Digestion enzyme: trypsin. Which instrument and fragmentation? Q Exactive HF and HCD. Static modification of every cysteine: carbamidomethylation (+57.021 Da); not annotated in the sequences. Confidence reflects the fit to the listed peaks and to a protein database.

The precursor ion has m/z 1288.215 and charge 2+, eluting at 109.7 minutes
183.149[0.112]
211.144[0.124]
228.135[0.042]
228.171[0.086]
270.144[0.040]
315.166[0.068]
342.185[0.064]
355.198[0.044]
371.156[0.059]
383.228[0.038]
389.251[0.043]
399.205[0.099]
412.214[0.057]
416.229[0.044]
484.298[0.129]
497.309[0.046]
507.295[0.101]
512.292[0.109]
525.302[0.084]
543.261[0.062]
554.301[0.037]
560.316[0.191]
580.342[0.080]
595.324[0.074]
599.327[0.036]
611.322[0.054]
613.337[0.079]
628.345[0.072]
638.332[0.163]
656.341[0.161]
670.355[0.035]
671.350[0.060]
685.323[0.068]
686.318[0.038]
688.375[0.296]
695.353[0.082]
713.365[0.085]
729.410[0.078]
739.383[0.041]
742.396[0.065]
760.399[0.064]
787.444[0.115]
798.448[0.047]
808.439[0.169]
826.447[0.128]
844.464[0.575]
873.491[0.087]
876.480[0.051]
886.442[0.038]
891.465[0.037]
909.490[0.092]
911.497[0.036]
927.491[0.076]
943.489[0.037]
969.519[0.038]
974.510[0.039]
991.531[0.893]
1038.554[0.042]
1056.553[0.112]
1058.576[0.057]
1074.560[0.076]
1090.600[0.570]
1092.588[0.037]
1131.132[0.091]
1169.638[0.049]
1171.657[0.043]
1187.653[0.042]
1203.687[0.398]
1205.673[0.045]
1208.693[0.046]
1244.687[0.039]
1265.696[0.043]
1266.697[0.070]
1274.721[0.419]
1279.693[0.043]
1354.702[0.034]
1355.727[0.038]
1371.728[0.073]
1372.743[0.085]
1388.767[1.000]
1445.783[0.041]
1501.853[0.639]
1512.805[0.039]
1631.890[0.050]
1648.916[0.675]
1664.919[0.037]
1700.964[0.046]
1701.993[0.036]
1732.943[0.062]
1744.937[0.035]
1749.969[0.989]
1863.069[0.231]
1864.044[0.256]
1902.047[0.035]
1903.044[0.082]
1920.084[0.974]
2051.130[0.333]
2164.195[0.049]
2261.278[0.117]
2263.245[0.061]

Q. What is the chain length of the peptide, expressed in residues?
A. 25 residues long.

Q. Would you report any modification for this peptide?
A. Modifications to report: none.

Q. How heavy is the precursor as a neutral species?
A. Neutral mass: 2574.415 Da; formula: (m/z − 1.00728) × 2.

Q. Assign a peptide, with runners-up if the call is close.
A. GLGSPLMGLTFINALVFGVQGNTLR
Estimated confidence: near certain, 99%

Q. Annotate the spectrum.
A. 389.251 (y3), 560.316 (y5), 688.375 (y6), 787.444 (y7), 844.464 (y8), 991.531 (y9), 1090.600 (y10), 1203.687 (y11), 1274.721 (y12), 1388.767 (y13), 1501.853 (y14), 1648.916 (y15), 1749.969 (y16), 1863.069 (y17), 1920.084 (y18), 2051.130 (y19), 2164.195 (y20), 1131.132 (y21^2), 228.135 (b3), 315.166 (b4), 412.214 (b5), 525.302 (b6), 656.341 (b7), 713.365 (b8), 826.447 (b9), 927.491 (b10), 1074.560 (b11), 1187.653 (b12), 1372.743 (b14), 671.350 (y6-17), 974.510 (y9-17), 1371.728 (y13-17), 1631.890 (y15-17), 1732.943 (y16-17), 1902.047 (y18-18), 1903.044 (y18-17), 507.295 (b6-18), 638.332 (b7-18), 695.353 (b8-18), 808.439 (b9-18), 909.490 (b10-18), 1056.553 (b11-18), 1169.638 (b12-18), 497.309 (a6), 628.345 (a7), 1279.693 (p-17^2), 183.149 (int(PL-28)), 211.144 (int(PL)), 342.185 (int(PLM)), 355.198 (int(LGSP)), 399.205 (int(PLMG)), 512.292 (int(PLMGL)), 613.337 (int(PLMGLT))

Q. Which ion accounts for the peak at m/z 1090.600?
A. The ion observed at m/z 1090.600 is y10. It represents the last 10 residues (VFGVQGNTLR), charge 1+.